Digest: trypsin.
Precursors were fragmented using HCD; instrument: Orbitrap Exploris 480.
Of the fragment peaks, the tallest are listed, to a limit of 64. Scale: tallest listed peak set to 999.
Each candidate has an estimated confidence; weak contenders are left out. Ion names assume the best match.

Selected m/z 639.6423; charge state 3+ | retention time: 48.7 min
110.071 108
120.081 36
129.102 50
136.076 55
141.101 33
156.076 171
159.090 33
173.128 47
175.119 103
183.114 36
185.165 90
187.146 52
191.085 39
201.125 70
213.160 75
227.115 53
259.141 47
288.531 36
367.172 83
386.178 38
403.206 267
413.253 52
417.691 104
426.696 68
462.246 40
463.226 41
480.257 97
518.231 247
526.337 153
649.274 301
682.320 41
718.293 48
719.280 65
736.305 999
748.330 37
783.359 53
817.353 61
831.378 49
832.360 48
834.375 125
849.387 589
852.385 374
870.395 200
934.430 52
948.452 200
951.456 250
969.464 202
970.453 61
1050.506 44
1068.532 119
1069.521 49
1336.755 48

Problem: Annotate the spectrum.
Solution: 175.119 (y1 +R) | 403.206 (y3 +NN) | 518.231 (y4 +D) | 649.274 (y5 +M) | 736.305 (y6 +S) | 849.387 (y7 +L) | 948.452 (y8 +V) | 367.172 (b3 +QTH) | 480.257 (b4 +I) | 682.320 (b6 +SD) | 783.359 (b7 +T) | 870.395 (b8 +S) | 969.464 (b9 +V) | 1068.532 (b10 +V) | 386.178 (y3-NH3) | 718.293 (y6-H2O) | 719.280 (y6-NH3) | 831.378 (y7-H2O) | 832.360 (y7-NH3) | 462.246 (b4-H2O) | 463.226 (b4-NH3) | 852.385 (b8-H2O) | 426.696 (b8-H2O 2+) | 951.456 (b9-H2O) | 173.128 (internal IS-CO) | 183.114 (internal IS-H2O) | 185.165 (internal VL-CO) | 201.125 (internal IS) | 213.160 (internal VL) | 110.071 (immonium H)

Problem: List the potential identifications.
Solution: QTHISDTSVVLSMDNNR
Estimated confidence: 99%
Also possible: none in contention

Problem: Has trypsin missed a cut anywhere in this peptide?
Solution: None were missed.

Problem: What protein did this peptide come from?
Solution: Keratin, type II cytoskeletal 6A (KRT6A, P02538), residues 310 to 326; it is shared, with other genes numbering 2.

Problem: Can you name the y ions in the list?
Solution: y1, y3, y4, y5, y6, y7 and y8.